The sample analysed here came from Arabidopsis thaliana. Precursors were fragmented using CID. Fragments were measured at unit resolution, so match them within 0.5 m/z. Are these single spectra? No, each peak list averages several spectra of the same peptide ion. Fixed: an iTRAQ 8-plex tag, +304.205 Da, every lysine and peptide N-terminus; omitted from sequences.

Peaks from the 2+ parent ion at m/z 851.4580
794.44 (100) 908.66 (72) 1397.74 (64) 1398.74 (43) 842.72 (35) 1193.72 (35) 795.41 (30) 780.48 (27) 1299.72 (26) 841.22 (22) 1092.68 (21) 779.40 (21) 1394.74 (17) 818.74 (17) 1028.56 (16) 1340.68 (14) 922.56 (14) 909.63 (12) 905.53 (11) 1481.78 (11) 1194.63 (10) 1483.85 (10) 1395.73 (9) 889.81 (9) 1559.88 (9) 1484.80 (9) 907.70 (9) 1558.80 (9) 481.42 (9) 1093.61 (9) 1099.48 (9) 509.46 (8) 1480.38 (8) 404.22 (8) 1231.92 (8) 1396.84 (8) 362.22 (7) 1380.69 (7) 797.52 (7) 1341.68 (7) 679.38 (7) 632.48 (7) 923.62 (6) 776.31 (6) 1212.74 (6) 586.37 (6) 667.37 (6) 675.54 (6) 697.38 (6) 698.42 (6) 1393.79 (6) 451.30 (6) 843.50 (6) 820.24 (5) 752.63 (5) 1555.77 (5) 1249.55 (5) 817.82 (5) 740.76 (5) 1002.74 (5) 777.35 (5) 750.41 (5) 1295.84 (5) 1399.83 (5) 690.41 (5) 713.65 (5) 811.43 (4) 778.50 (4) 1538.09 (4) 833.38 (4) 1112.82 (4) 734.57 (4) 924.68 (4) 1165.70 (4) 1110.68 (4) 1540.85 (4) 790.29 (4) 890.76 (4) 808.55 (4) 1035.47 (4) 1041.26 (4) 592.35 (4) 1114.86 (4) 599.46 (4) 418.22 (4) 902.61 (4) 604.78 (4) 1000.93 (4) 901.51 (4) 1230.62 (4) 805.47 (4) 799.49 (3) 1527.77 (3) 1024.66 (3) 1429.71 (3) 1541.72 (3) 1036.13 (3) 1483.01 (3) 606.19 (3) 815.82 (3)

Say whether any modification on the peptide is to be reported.
No reportable modification.

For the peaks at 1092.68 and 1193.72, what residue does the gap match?
The gap comes to 101.04. The residue that fits is threonine (T), residue mass 101.05.

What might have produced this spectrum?
GFTGLQPPFFMR (confident, 99%)

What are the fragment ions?
362.22 (b1), 481.42 (a2), 509.46 (b2), 592.35 (b3-H2O), 667.37 (b4), 679.38 (y5-H2O), 697.38 (y5), 752.63 (a5), 780.48 (b5), 794.44 (y6), 795.41 (y6 iso1), 842.72 (precursor-H2O++), 905.53 (y7-NH3), 908.66 (b6), 909.63 (b6 iso1), 922.56 (y7), 923.62 (y7 iso1), 1092.68 (y9), 1093.61 (y9 iso1), 1193.72 (y10), 1194.63 (y10 iso1), 1340.68 (y11), 1341.68 (y11 iso1), 1527.77 (b11)

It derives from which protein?
Serine--tRNA ligase, cytoplasmic (At5g27470, Q39230), residues 195 to 206.

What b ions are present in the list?
b1, b2, b4, b5, b6 and b11.

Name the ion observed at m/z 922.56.
The peak at m/z 922.56 comes from y7, that is, the last 7 residues (QPPFFMR), charge 1+.